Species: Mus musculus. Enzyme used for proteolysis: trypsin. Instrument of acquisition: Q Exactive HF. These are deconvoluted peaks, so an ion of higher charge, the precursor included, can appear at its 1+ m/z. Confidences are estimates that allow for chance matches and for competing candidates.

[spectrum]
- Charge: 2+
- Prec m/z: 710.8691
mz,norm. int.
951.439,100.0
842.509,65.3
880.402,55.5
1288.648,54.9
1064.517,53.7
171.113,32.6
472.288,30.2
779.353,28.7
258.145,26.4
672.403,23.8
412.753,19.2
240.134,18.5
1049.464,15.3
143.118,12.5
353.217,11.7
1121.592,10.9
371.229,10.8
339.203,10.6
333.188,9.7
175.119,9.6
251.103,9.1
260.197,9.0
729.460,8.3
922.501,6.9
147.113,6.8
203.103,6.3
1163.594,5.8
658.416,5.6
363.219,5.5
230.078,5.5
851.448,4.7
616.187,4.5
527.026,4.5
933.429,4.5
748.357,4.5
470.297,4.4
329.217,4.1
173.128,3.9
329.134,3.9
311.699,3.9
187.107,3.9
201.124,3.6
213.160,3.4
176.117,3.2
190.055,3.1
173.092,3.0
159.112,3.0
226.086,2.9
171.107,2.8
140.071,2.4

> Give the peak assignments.
175.119 -> y1; 333.188 -> y3; 779.353 -> y7; 880.402 -> y8; 951.439 -> y9; 1064.517 -> y10; 1163.594 -> y11; 171.113 -> b2; 258.145 -> b3; 470.297 -> b5; 933.429 -> y9-H2O; 240.134 -> b3-H2O; 339.203 -> b4-H2O; 143.118 -> a2; 159.112 -> SV-CO internal; 173.092 -> AT internal; 187.107 -> SV internal; 203.103 -> TT internal; 213.160 -> VL internal; 371.229 -> ASVL internal

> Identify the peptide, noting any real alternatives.
VASVLATTTEDTGR, almost certain

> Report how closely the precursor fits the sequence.
The computed m/z is 710.8675; the error is therefore +2.2 ppm.

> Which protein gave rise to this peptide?
Lysine-specific demethylase 4B (Kdm4b, Q91VY5), residues 1051 to 1064.

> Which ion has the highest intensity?
m/z 951.439 is assigned as y9, that is, the last 9 residues (ATTTEDTGR), charge 1+.